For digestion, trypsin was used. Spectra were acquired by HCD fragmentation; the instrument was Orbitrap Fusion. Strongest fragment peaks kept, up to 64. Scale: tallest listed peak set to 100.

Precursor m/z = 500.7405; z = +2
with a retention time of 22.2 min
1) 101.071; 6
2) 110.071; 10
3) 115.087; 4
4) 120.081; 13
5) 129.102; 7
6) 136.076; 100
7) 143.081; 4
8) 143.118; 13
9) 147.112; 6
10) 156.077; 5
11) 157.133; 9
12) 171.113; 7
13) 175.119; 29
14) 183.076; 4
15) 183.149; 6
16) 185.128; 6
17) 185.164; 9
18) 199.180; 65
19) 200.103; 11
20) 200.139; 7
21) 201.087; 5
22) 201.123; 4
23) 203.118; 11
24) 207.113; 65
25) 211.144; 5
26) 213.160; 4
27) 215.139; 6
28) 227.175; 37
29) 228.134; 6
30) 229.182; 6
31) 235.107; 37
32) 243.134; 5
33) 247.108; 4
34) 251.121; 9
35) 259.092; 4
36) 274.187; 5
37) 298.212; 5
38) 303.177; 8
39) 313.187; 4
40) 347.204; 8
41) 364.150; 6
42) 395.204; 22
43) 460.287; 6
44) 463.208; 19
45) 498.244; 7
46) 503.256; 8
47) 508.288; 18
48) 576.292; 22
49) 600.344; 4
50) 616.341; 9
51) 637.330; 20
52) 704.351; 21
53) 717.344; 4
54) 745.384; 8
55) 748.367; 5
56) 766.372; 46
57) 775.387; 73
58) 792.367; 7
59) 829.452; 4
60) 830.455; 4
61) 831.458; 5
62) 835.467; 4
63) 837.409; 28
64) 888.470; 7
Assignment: YAEELGYR, probability 99%
Elemental formula: C45H65N11O15; Calculated mass: 999.4662 Da; Error: +0.3 ppm; Bonds covered: 6 of 7; Order taken from the database: G6-Y7
Peak identities:
* 136.08 = imm Y
* 143.12 = int. LG-CO
* 171.11 = int. LG
* 175.12 = y1
* 183.08 = int. AE-H2O
* 201.09 = int. AE
* 207.11 = a2
* 215.14 = int. EL-CO
* 235.11 = b2
* 243.13 = int. EL
* 259.09 = int. EE
* 364.15 = b3
* 395.20 = y3
* 508.29 = y4
* 637.33 = y5
* 748.37 = y6-H2O
* 766.37 = y6
* 837.41 = y7